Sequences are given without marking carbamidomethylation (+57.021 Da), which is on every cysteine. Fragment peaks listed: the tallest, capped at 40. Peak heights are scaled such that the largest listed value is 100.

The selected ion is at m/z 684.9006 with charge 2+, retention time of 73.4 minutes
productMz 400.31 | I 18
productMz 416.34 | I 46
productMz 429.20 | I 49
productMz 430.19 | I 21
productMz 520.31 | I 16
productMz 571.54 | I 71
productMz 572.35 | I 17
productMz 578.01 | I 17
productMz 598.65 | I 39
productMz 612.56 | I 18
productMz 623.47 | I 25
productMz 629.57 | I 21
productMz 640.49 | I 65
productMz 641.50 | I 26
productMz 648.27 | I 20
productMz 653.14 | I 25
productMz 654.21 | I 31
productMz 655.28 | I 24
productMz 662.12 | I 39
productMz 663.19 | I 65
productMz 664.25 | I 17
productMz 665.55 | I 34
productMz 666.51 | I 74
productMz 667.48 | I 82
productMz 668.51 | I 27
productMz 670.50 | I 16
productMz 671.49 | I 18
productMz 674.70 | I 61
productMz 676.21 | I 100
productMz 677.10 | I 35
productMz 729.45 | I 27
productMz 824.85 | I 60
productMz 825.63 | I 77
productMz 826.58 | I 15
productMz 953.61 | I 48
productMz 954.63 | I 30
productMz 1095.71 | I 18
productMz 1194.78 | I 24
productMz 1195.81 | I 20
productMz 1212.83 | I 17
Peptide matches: {"RVTALVPSEAAVR": 0.99}
PTMs: none
Precursor error: -1.4 ppm
Backbone bonds with an ion: 5 of 12
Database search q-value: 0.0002
Protein: Stabilin-1 (STAB1, Q9NY15)
Location: 1020-1032
Order not shown by the fragments: V2-V6, P7-E9
Interpreted peaks: [(416.34, "y(4)"), (729.45, "y(7) +PSE"), (1212.83, "y(12)"), (640.49, "b(6)"), (953.61, "b(9) +PSE"), (1095.71, "b(11) +AA"), (1194.78, "b(12) +V"), (623.47, "b(6)-17"), (400.31, "a(4)"), (676.21, "prec-18(2+)"), (641.50, "b(6) 13C"), (954.63, "b(9) 13C"), (1195.81, "b(12) 13C")]

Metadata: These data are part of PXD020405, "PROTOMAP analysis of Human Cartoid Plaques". The origin of the sample is Homo sapiens. The study compares the proteome of ruptured (ulcerated) regions of human carotid atherosclerotic plaques with stable plaque tissue from the same specimens, using the PROTOMAP approach. The protease here was trypsin. Spectra were acquired by CID fragmentation. The fragment scans are low resolution (about ±0.5 m/z).